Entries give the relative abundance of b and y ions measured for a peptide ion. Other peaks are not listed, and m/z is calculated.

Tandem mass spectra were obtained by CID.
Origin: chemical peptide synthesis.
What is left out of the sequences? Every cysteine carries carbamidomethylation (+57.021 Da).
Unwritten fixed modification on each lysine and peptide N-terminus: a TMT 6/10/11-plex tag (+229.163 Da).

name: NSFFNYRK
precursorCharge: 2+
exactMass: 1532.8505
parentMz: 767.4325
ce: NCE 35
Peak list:
344.213: 21.0 "b1"
376.276: 100.0 "y1"
405.245: 2.0 "y4(2+)"
431.245: 26.0 "b2"
478.779: 4.0 "y5(2+)"
532.377: 14.0 "y2"
552.314: 12.0 "y6(2+)"
578.314: 36.0 "b3"
579.798: 37.0 "b7(2+)"
595.830: 12.0 "y7(2+)"
695.440: 37.0 "y3"
725.382: 32.0 "b4"
809.483: 27.0 "y4"
839.425: 25.0 "b5"
956.552: 43.0 "y5"
1002.488: 23.0 "b6"
1103.620: 35.0 "y6"
1158.589: 88.0 "b7"
1190.652: 46.0 "y7"

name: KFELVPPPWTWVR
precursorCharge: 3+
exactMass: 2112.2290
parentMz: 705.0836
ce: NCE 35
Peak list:
230.637: 4.0 "y3(2+)"
294.218: 2.0 "b1(2+)"
367.752: 2.0 "b2(2+)"
422.727: 10.0 "y6(2+)"
432.273: 43.0 "b3(2+)"
460.267: 2.0 "y3"
471.253: 35.0 "y7(2+)"
488.815: 86.0 "b4(2+)"
519.780: 65.0 "y8(2+)"
538.349: 100.0 "b5(2+)"
561.314: 6.0 "y4"
569.314: 3.0 "y9(2+)"
586.876: 10.0 "b6(2+)"
587.428: 6.0 "b1"
635.402: 1.0 "b7(2+)"
683.929: 6.0 "b8(2+)"
690.377: 6.0 "y11(2+)"
747.394: 3.0 "y5"
827.492: 3.0 "b10(2+)"
844.446: 15.0 "y6"
863.539: 3.0 "b3"
920.532: 3.0 "b11(2+)"
941.499: 16.0 "y7"
970.066: 2.0 "b12(2+)"
976.623: 9.0 "b4"
1038.552: 74.0 "y8"
1075.692: 45.0 "b5"
1137.620: 6.0 "y9"
1250.704: 6.0 "y10"

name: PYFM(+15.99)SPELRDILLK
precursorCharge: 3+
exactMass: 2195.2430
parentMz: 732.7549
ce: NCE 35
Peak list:
376.276: 28.6 "y1"
489.360: 14.3 "y2"
490.286: 14.3 "b2"
550.374: 100.0 "y7(2+)"
602.444: 14.3 "y3"
663.421: 14.3 "y9(2+)"
706.937: 14.3 "y10(2+)"
715.528: 28.6 "y4"
741.368: 14.3 "b10(2+)"
830.555: 28.6 "y5"
1097.517: 28.6 "b7"

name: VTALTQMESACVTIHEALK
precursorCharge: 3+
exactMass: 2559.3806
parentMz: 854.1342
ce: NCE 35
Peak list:
329.239: 8.0 "b1"
345.223: 3.0 "y4(2+)"
376.276: 48.0 "y1"
413.753: 2.0 "y5(2+)"
430.286: 8.0 "b2"
470.295: 5.0 "y6(2+)"
489.360: 27.0 "y2"
501.323: 12.0 "b3"
520.819: 7.0 "y7(2+)"
570.353: 2.0 "y8(2+)"
614.407: 31.0 "b4"
650.368: 6.0 "y9(2+)"
685.887: 6.0 "y10(2+)"
689.440: 49.0 "y4"
715.455: 25.0 "b5"
729.403: 11.0 "y11(2+)"
793.924: 11.0 "y12(2+)"
826.498: 100.0 "y5"
843.514: 21.0 "b6"
859.444: 7.0 "y13(2+)"
923.474: 7.0 "y14(2+)"
936.481: 30.0 "b15(2+)"
939.582: 16.0 "y6"
973.997: 13.0 "y15(2+)"
974.554: 24.0 "b7"
1001.003: 24.0 "b16(2+)"
1030.540: 7.0 "y16(2+)"
1036.521: 25.0 "b17(2+)"
1040.630: 28.0 "y7"
1066.058: 4.0 "y17(2+)"
1093.063: 37.0 "b18(2+)"
1103.597: 23.0 "b8"
1116.582: 20.0 "y18(2+)"
1139.699: 8.0 "y8"
1190.629: 7.0 "b9"
1261.666: 13.0 "b10"
1299.729: 8.0 "y9"
1370.766: 3.0 "y10"
1421.697: 4.0 "b11"
1457.798: 5.0 "y11"
1520.765: 5.0 "b12"
1586.841: 1.0 "y12"
1621.813: 4.0 "b13"
1717.881: 5.0 "y13"
1734.897: 3.0 "b14"

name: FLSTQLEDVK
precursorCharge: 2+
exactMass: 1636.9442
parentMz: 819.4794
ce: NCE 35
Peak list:
376.276: 27.0 "y1"
377.239: 30.0 "b1"
475.344: 100.0 "y2"
490.323: 31.0 "b2"
574.822: 8.0 "y8(2+)"
577.355: 16.0 "b3"
590.371: 22.0 "y3"
678.402: 9.0 "b4"
719.414: 20.0 "y4"
806.461: 16.0 "b5"
832.498: 17.0 "y5"
919.545: 20.0 "b6"
960.556: 6.0 "y6"
1048.588: 21.0 "b7"
1061.604: 17.0 "y7"
1148.636: 32.0 "y8"
1163.615: 86.0 "b8"
1261.720: 17.0 "y9"
1262.683: 28.0 "b9"